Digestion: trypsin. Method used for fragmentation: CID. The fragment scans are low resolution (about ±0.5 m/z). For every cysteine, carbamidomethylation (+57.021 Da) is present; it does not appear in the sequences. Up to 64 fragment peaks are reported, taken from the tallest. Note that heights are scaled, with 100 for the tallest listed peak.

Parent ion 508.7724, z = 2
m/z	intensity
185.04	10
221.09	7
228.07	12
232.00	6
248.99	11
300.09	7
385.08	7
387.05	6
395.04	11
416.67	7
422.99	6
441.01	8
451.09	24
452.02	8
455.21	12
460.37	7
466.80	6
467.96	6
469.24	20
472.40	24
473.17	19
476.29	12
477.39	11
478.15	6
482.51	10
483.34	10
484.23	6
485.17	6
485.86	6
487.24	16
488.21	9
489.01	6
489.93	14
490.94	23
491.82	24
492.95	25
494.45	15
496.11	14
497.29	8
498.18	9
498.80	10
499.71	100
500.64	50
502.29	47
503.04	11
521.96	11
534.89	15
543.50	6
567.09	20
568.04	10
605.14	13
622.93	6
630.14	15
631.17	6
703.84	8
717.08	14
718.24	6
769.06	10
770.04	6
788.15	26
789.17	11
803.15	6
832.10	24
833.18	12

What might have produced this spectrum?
{"IADSGADIVR": "99%"}

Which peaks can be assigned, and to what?
parent-H2O²⁺ (499.71); y4 (502.29); y8 (832.10); y6 or b7 (630.14); y7 (717.08); y8 M+1 (833.18); b2 (185.04); y8²⁺ (416.67); b3 (300.09); y7 M+1 (718.24)

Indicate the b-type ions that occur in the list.
b2 and b3.

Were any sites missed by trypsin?
No missed cleavages.

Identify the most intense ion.
The identity of the m/z 499.71 peak is parent-H2O²⁺: the whole peptide after loss of water.

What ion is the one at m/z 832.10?
m/z 832.10 is due to y8, that is, the last 8 residues (DSGADIVR), charge 1+.